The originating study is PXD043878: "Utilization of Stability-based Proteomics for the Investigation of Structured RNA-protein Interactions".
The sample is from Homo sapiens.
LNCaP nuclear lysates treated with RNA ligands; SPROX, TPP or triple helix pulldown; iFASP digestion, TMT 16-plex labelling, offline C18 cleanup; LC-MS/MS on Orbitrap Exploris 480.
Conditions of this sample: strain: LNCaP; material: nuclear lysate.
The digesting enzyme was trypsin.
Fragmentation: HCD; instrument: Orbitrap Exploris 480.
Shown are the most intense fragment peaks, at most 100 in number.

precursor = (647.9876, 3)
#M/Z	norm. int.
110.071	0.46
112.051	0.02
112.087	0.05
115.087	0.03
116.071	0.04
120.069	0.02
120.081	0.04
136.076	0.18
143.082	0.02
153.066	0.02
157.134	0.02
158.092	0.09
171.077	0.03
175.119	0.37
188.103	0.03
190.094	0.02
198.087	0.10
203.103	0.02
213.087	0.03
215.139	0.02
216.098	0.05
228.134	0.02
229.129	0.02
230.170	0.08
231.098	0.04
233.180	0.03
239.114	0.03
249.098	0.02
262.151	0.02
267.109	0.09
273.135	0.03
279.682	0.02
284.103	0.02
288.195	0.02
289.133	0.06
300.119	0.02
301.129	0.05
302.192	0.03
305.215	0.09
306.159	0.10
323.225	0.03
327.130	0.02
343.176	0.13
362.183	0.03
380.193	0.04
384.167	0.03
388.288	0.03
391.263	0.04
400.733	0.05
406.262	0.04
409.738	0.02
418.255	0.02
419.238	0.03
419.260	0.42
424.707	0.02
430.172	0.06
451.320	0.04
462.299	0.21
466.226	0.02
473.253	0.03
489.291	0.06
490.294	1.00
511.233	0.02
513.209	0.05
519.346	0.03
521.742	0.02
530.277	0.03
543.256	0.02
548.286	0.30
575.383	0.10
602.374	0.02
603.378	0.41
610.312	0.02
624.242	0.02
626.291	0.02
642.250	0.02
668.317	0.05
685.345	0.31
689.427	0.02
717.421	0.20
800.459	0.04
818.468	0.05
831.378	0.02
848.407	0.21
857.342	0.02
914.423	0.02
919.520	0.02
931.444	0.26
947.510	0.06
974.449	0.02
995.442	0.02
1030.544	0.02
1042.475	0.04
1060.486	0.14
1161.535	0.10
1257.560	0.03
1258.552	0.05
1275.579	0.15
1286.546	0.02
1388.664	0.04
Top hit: [+304.2071]-NAINTEM[+15.9949]YHEIMR (99%)
Elemental formula: C76[13C]7H133N21[15N]2O26S2 | Calculated mass: 1940.9409 Da | Mass error: +0.0 ppm | Bonds covered: 11 of 12 | Protein match: Enoyl-CoA delta isomerase 2 (ECI2, O75521) | Order taken from the database: E10-I11
Fragment matches: {"110.07": "immonium H", "112.09": "immonium R-NH3", "136.08": "immonium Y", "158.09": "y1-NH3", "175.12": "y1", "188.10": "internal NT-CO", "198.09": "internal NT-H2O", "203.10": "internal TE-CO", "213.09": "internal TE-H2O", "216.10": "internal NT", "228.13": "internal IN", "231.10": "internal TE", "239.11": "internal HE-CO", "249.10": "internal HE-H2O", "267.11": "internal HE", "273.14": "internal YH-CO", "289.13": "y2-NH3", "301.13": "internal YH", "305.22": "cleaved tag", "306.16": "y2", "343.18": "y5²⁺", "362.18": "internal HEI-H2O", "380.19": "internal HEI", "391.26": "a1", "419.26": "b1", "424.71": "y6²⁺", "430.17": "internal YHE", "462.30": "a2", "490.29": "b2", "511.23": "internal HEIM", "530.28": "y4-H2O", "543.26": "internal YHEI", "548.29": "y4", "575.38": "a3", "603.38": "b3", "668.32": "y5-NH3", "685.35": "y5", "689.43": "a4", "717.42": "b4", "800.46": "b5-H2O", "818.47": "b5", "831.38": "y6-NH3", "848.41": "y6", "919.52": "a6", "931.44": "y7-CH4SO", "947.51": "b6", "995.44": "y7", "1030.54": "b7-CH4SO", "1060.49": "y8-CH4SO", "1161.54": "y9-CH4SO", "1275.58": "y10-CH4SO", "1388.66": "y11-CH4SO"}